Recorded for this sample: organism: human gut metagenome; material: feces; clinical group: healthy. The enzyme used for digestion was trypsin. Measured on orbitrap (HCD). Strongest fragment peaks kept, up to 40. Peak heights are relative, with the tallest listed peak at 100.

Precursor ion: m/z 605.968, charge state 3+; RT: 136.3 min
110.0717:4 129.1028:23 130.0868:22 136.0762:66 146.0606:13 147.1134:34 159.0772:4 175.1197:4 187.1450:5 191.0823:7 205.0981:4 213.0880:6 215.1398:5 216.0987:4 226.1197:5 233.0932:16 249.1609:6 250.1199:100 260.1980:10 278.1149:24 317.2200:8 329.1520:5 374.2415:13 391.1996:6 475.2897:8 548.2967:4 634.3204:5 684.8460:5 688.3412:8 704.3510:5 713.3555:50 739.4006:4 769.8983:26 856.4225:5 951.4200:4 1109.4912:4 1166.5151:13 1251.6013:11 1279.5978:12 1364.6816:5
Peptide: NYIGTGDRAETYTGGLK (confidence 99%)
PTMs: none | Calculated monoisotopic mass: 1814.8799 Da | Cleavages seen: 11 of 16 | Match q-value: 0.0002 | Neutral mass: 1814.882 Da
Fragment assignments: 129.1028 y1-H2O+, 130.0868 y1-NH3+, 136.0762 imm Y, 147.1134 y1+, 159.0772 int GT, 216.0987 int GTG, 250.1199 a2+, 260.1980 y2+, 278.1149 b2+, 317.2200 y3+, 374.2415 y4+, 391.1996 b3+, 475.2897 y5+, 548.2967 y10++, 634.3204 y12++, 684.8460 y13++, 704.3510 y14-H2O++, 713.3555 y14++, 739.4006 y7+, 769.8983 y15++